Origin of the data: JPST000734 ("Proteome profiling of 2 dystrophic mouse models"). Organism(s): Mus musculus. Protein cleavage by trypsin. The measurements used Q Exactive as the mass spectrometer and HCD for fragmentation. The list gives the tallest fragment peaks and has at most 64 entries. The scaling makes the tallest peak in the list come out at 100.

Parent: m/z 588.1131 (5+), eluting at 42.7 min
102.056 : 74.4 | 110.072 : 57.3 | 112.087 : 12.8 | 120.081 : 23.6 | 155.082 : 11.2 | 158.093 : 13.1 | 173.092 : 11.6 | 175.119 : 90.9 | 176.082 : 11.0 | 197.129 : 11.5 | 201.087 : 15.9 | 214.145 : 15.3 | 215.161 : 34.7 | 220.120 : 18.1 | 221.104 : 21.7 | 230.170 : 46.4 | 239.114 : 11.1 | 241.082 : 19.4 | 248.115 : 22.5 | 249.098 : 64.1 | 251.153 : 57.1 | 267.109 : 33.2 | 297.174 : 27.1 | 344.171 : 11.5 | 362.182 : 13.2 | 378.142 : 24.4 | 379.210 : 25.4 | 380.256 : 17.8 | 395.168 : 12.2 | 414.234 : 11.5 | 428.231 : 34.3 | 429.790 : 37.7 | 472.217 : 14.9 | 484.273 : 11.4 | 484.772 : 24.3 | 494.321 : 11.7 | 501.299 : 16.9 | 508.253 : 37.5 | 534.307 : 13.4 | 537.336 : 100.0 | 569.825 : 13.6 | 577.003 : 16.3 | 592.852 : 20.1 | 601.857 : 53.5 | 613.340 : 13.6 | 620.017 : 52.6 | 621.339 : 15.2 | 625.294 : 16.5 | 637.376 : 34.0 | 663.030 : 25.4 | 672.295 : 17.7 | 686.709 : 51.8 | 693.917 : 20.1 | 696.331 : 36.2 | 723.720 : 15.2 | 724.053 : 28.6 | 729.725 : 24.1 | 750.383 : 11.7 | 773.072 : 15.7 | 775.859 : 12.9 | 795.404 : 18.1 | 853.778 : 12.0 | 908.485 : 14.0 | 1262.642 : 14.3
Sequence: IQHELEEAEERADIAESQVNK(tmt)LR (50%); else LQHELEEAEERADIAESQVNK(tmt)LR (50%)
The sequence fits with Ile and with Leu.
Peaks accounted for under the best match:
ion	m/z
imm. E	102.056
imm. H	110.072
imm. R-NH3	112.087
y1-NH3	158.093
internal EA-CO	173.092
y1	175.119
internal EA	201.087
cleaved tag	230.170
internal HE-CO	239.114
internal HE-H2O	249.098
internal HE	267.109
b3-NH3	362.182
b3	379.210
y4++	380.256
internal QHE	395.168
y5++	429.790
internal ERAD	472.217
b4	508.253
y7++	537.336
y13+++	577.003
y8-H2O++	592.852
y8++	601.857
y14+++	620.017
b5	621.339
y9++	637.376
y15+++	663.030
y16+++	686.709
y10++	693.917
y17+++	729.725
b6	750.383
b13++	775.859